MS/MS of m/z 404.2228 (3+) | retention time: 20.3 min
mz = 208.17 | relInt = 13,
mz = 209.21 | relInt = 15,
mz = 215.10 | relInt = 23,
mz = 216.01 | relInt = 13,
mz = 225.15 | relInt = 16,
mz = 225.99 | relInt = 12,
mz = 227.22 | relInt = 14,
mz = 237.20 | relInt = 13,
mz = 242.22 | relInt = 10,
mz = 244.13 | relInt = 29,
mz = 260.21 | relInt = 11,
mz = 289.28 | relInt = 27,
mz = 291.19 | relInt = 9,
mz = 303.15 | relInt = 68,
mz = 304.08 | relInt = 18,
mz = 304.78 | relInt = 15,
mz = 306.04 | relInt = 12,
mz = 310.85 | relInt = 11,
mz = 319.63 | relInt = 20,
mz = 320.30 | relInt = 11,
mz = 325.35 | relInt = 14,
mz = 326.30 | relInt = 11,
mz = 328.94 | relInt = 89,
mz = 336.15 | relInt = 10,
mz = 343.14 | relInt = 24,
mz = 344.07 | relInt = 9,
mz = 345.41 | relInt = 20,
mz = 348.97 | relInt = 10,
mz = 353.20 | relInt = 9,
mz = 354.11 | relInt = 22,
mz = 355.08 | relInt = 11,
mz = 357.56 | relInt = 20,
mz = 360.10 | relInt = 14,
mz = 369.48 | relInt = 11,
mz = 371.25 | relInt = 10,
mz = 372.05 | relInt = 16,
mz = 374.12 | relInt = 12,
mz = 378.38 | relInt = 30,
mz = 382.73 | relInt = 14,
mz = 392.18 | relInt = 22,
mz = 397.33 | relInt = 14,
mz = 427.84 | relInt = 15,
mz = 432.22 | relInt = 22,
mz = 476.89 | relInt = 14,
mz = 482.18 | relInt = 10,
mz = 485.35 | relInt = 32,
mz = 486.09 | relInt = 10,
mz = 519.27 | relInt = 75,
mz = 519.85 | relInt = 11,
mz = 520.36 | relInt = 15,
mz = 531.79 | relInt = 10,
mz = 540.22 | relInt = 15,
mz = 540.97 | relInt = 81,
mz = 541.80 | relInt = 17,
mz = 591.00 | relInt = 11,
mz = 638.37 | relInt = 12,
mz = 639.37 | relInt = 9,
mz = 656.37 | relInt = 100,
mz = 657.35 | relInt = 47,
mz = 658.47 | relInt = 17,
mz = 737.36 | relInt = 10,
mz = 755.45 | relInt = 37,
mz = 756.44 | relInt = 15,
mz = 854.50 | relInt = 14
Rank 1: LQDVVHSEKR (confidence 0.99)
Modified residues: none; Formula: C51H87N17O17; Calculated monoisotopic mass: 1209.6466 Da; Error: -0.0 ppm; Measured neutral mass: 1209.647 Da; Residues whose order the peaks leave open: L1-Q2, K9-R10
What each peak is: y2 303.15, y3 432.22, y4 519.27, y5 656.37, y5 2+ 328.94, y6 755.45, y6 2+ 378.38, y7 854.50, y7 2+ 427.84, y8 2+ 485.35, b2 242.22, b2-NH3 225.15, y5 M+1 657.35, y6 M+1 756.44

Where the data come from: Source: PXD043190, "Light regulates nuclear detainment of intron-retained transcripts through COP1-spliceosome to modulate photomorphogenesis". The biological source of the sample is Arabidopsis thaliana. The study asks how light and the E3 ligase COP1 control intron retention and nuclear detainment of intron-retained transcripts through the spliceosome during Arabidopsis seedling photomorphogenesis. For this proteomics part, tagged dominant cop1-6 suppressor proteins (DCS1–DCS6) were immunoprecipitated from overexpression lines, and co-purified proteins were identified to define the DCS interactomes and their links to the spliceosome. The proteins underwent trypsin digestion. Spectra from Orbitrap Fusion, fragmentation method HCD. MS2 resolution: low (0.5 m/z tolerance).